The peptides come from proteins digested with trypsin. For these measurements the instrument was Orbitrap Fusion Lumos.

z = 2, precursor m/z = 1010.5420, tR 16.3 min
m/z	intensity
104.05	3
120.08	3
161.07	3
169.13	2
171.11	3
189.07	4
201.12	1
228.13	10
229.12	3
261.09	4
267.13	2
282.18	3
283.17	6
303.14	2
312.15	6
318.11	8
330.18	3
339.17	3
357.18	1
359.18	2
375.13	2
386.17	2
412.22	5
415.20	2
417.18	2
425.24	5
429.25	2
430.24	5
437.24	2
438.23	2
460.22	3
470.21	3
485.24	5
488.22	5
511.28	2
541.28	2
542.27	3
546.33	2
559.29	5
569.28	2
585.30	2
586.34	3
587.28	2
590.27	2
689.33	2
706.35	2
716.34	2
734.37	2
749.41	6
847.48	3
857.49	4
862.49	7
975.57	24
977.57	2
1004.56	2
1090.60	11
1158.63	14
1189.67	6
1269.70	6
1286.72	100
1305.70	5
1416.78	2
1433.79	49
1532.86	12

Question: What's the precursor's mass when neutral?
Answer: 2019.069 Da, from (m/z − 1.00728) × 2.

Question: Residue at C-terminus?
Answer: K, that is, lysine.

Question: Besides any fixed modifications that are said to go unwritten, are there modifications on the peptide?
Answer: No modification to report.

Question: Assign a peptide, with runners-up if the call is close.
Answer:
  GLGMEVFPVDLIYRPWK	0.99

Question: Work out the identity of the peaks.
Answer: y10+ 1286.72, y11+ 1433.79, y7+ 975.57, y12+ 1532.86, y8+ 1090.60, b3+ 228.13, int. GME 318.11, y6+ 862.49, int. PVD 312.15, y5+ 749.41, y10-NH3+ 1269.70, y9+ 1189.67, y3+ 430.24, int. PVDL 425.24, a6+ 559.29, b5+ 488.22, int. GM 189.07, int. ME 261.09, a5+ 460.22, b5-H2O+ 470.21, int. GM-CO 161.07, b2+ 171.11, int. EV 229.12, y4+ 586.34, immonium F 120.08, immonium M 104.05, b4+ 359.18, int. GMEV 417.18, b6+ 587.28, b7-H2O+ 716.34, int. LIYR 546.33, int. EV-CO 201.12